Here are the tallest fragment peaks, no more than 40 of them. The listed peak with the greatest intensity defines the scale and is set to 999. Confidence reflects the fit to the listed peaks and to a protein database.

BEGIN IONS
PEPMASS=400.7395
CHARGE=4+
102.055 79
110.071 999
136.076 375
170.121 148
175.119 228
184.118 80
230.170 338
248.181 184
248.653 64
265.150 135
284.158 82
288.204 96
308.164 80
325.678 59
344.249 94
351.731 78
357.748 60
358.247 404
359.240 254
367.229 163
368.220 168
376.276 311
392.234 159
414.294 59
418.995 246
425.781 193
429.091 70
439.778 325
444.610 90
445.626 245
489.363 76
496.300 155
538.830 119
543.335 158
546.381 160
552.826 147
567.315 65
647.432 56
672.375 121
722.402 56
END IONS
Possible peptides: {"(+229.16)-QK(+229.16)YPEHAIR": "very high"}
PTMs: a TMT 6/10/11-plex tag on the N-terminus and a TMT 6/10/11-plex tag on K2
Calculated monoisotopic mass: 1598.9299 Da
Matched intensity: 50%
Bond coverage: 6 of 8
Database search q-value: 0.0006
Neutral mass: 1598.929 Da
Order not fixed by the main ion series: Q1-K2, P4-E5
Peak annotations:
ion	m/z
y1	175.119
y2	288.204
y3	359.240
y4	496.300
y4^2+	248.653
b2^2+	358.247
b3^2+	439.778
b5^2+	552.826
imm E	102.055
imm H	110.071
imm Y	136.076
whole tag	230.170

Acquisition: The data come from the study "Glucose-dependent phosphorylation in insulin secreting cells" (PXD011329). This sample is of Rattus norvegicus origin. The digestion used trypsin. The instrument was LTQ Orbitrap Elite.